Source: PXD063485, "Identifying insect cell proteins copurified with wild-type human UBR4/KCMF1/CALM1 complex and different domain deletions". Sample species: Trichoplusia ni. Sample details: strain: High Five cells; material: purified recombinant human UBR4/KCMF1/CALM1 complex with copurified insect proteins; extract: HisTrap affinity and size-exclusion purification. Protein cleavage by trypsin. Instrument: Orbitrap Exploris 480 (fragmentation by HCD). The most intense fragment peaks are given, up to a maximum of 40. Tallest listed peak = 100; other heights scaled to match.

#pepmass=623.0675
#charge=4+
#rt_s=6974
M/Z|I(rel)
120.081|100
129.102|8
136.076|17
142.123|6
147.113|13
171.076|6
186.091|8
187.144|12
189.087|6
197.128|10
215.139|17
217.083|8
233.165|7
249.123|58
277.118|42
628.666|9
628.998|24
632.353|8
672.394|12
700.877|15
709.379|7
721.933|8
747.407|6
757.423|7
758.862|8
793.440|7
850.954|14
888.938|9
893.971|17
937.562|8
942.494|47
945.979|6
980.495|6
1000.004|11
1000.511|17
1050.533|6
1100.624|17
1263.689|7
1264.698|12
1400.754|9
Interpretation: FELTDPSDALHYYFFLRNLK
Confidence: high, 99%
Also possible: none
Modified residues: none | Error: -0.7 ppm | Precursor neutral mass: 2488.241 Da | Order not fixed by the main ion series: F1-E2, S7-A9, F14-L19
Labelled peaks: y_1 = 147.113, y_7 = 937.562, y_8 = 1100.624, y_9 = 1263.689, y_9²⁺ = 632.353, y_10 = 1400.754, y_10²⁺ = 700.877, y_11²⁺ = 757.423, y_14²⁺ = 893.971, y_15²⁺ = 942.494, y_15³⁺ = 628.666, y_16²⁺ = 1000.004, y_17²⁺ = 1050.533, b_2 = 277.118, y_1-H2O = 129.102, a_2 = 249.123, internal-LT-CO = 187.144, internal-TD-CO = 189.087, internal-LT-H2O = 197.128, internal-LT = 215.139, internal-TD = 217.083, F immonium = 120.081, Y immonium = 136.076, y_16²⁺ iso1 = 1000.511